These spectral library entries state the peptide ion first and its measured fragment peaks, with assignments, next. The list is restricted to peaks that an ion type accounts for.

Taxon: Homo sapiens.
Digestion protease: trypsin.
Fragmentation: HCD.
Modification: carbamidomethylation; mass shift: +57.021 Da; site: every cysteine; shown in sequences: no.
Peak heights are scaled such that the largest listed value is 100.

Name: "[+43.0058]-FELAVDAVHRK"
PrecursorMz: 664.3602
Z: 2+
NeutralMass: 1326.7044
mz: [320.124, 433.210, 895.512, 191.081, 824.471, 725.411, 120.081, 504.246, 147.113, 610.378, 143.118, 129.102, 504.802, 171.113, 110.072, 1008.584, 102.056]
intensity: [100, 93, 86, 79, 79, 75, 69, 62, 55, 54, 46, 42, 40, 35, 32, 20, 19]
ann: ["b2", "b3", "y8", "b1", "y7", "y6", "imm(F)", "b4", "y1", "y5", "int(AV-CO)", "y1-H2O", "y9²⁺", "int(AV)", "imm(H)", "y9", "imm(E)"]
Estimated confidence: firm

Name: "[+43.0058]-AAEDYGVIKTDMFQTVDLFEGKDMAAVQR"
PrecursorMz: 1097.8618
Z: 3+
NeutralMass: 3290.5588
mz: [1092.181, 975.506, 1104.546, 1251.615, 790.387, 650.242, 675.360, 1215.597, 430.155, 1272.145, 1479.724, 316.114, 749.310, 1151.543, 186.087, 120.081, 593.219, 682.849, 1364.696, 175.119, 626.306, 315.130, 115.050, 473.284, 488.256, 740.371, 1679.849, 862.395]
intensity: [100, 88, 72, 69, 67, 66, 63, 56, 54, 53, 52, 41, 41, 38, 37, 32, 30, 30, 27, 26, 26, 25, 24, 22, 20, 20, 19, 18]
ann: ["p-NH3³⁺", "y9", "y10", "y11", "y7", "b6", "y6", "y21²⁺", "b4", "y22²⁺", "y13", "int(AED)", "b7", "y20²⁺", "b2", "imm(F)", "b5", "y12²⁺", "y12", "y1", "y11²⁺", "b3", "b1", "y4", "y9²⁺", "y13²⁺", "y15", "b8"]
Estimated confidence: firm